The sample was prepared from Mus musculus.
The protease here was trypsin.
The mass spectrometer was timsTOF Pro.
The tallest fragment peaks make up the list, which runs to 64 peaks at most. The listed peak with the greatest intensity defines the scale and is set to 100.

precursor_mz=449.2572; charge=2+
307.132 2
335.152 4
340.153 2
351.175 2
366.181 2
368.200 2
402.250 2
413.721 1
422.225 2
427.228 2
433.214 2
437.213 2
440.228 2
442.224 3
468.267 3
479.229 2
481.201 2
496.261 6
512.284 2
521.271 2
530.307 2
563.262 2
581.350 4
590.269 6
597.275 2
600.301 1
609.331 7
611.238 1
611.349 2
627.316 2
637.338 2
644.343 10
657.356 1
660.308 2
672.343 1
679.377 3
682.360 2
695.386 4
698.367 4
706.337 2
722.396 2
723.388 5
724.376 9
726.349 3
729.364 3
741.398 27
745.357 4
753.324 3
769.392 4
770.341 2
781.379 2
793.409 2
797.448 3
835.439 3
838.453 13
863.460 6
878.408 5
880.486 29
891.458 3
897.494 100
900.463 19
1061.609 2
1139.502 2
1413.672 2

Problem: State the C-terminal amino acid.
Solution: The residue is arginine (R).

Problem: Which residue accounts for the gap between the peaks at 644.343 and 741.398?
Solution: It works out to 97.055, which fits proline (P) (residue mass 97.053).

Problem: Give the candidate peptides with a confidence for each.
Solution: RPNQLNR
Match probability: 0.99

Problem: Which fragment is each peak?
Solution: y_3 +LNR 402.25 | y_4 +Q 530.31 | y_5 +N 644.34 | y_6 +P 741.40 | b_3 +RPN 368.20 | b_4 +Q 496.26 | b_6 +LN 723.39 | y_5-NH3 627.32 | y_6-NH3 724.38 | b_3-NH3 351.18 | b_4-NH3 479.23 | a_4 468.27 | prec 897.49

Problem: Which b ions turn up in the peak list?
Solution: b3, b4 and b6.

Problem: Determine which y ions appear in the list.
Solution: y3, y4, y5 and y6.

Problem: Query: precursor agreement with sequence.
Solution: The deviation from the calculated m/z of 449.2543 is +6.5 ppm.